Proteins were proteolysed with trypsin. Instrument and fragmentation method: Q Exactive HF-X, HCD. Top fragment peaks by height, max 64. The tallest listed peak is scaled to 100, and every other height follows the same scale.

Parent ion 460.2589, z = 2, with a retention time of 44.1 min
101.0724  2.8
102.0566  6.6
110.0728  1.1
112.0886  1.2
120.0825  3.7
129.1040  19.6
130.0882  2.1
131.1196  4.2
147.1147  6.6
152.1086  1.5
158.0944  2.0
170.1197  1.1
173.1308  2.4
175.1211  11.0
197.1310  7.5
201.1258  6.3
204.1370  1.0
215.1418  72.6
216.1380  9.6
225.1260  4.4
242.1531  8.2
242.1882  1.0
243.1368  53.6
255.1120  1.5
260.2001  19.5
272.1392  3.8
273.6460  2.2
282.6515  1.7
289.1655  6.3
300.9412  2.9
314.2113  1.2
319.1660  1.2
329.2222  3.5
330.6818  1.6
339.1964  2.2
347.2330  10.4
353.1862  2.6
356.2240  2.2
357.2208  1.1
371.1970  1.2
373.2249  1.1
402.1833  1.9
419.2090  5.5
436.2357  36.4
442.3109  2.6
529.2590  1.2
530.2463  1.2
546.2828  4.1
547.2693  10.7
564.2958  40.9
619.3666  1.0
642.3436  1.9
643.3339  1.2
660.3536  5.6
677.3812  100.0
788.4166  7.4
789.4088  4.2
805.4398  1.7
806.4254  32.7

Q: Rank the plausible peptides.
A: LELQFNR [0.99]

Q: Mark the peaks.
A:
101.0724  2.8 Q immonium
102.0566  6.6 E immonium
110.0728  1.1 unknown
112.0886  1.2 R-NH3 immonium
120.0825  3.7 F immonium
129.1040  19.6 unknown
130.0882  2.1 unknown
131.1196  4.2 unknown
147.1147  6.6 unknown
152.1086  1.5 unknown
158.0944  2.0 y1-NH3+
170.1197  1.1 unknown
173.1308  2.4 unknown
175.1211  11.0 y1+
197.1310  7.5 unknown
201.1258  6.3 unknown
204.1370  1.0 unknown
215.1418  72.6 a2+
216.1380  9.6 unknown
225.1260  4.4 b2-H2O+
242.1531  8.2 int. LQ
242.1882  1.0 unknown
243.1368  53.6 b2+
255.1120  1.5 unknown
260.2001  19.5 unknown
272.1392  3.8 y2-NH3+
273.6460  2.2 unknown
282.6515  1.7 y4++
289.1655  6.3 y2+
300.9412  2.9 unknown
314.2113  1.2 unknown
319.1660  1.2 unknown
329.2222  3.5 unknown
330.6818  1.6 y5-NH3++
339.1964  2.2 y5++
347.2330  10.4 unknown
353.1862  2.6 int. ELQ-H2O
356.2240  2.2 b3+
357.2208  1.1 unknown
371.1970  1.2 int. ELQ
373.2249  1.1 unknown
402.1833  1.9 unknown
419.2090  5.5 y3-NH3+
436.2357  36.4 y3+
442.3109  2.6 unknown
529.2590  1.2 unknown
530.2463  1.2 unknown
546.2828  4.1 y4-H2O+
547.2693  10.7 y4-NH3+
564.2958  40.9 y4+
619.3666  1.0 unknown
642.3436  1.9 unknown
643.3339  1.2 unknown
660.3536  5.6 y5-NH3+
677.3812  100.0 y5+
788.4166  7.4 y6-H2O+
789.4088  4.2 unknown
805.4398  1.7 unknown
806.4254  32.7 y6+

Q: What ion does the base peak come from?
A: Ion: y5+. m/z: 677.3812. Corresponds to the last 5 residues (LQFNR), charge 1+.

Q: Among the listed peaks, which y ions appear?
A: y1, y2, y3, y4, y5 and y6.